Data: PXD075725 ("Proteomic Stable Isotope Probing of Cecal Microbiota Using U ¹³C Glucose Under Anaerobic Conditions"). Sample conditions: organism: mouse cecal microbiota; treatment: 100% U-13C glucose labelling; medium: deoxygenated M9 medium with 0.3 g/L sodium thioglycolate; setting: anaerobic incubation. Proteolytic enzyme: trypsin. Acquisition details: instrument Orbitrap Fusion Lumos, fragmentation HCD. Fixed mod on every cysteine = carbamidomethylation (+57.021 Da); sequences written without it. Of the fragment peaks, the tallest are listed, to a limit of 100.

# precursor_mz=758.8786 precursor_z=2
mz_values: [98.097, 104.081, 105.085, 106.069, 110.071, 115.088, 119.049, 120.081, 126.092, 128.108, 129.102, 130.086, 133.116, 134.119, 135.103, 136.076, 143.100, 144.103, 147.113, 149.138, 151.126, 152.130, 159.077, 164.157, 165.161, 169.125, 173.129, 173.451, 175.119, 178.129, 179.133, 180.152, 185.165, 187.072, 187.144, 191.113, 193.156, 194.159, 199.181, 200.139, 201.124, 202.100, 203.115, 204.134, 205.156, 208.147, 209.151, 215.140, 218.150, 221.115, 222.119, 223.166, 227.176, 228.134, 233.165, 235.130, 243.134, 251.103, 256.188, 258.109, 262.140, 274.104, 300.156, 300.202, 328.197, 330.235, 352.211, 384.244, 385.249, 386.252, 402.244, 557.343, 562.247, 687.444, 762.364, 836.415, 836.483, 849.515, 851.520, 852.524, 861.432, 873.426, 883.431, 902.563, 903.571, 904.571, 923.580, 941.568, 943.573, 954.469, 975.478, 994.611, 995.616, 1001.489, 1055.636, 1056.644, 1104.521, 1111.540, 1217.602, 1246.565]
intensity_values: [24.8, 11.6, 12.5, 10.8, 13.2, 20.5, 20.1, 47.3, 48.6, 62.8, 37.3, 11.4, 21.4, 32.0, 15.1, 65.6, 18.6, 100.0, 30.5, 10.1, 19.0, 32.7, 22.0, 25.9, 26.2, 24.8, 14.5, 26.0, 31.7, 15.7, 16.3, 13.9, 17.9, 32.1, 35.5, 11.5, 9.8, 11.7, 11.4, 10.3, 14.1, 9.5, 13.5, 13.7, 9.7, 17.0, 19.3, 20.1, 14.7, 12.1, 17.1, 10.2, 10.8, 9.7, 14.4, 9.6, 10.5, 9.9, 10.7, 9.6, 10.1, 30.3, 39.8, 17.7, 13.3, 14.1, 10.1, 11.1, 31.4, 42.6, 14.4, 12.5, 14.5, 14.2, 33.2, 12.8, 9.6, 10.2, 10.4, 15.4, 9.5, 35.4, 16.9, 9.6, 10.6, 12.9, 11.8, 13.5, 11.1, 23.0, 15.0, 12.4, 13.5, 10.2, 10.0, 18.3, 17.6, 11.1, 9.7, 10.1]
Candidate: DALLENVTVDENGK
Est. probability: 0.90
Elemental formula: C63H105N17O26
Calculated mass: 1515.7417 Da
Bond coverage: 9 of 13
Precursor neutral mass: 1515.743 Da
Ions assigned:
- 129.10: y1-H2O
- 130.09: y1-NH3
- 147.11: y1
- 159.08: a2
- 187.07: b2
- 204.13: y2
- 300.16: b3
- 562.25: y5
- 762.36: y7
- 861.43: y8
- 975.48: y9
- 1104.52: y10
- 1217.60: y11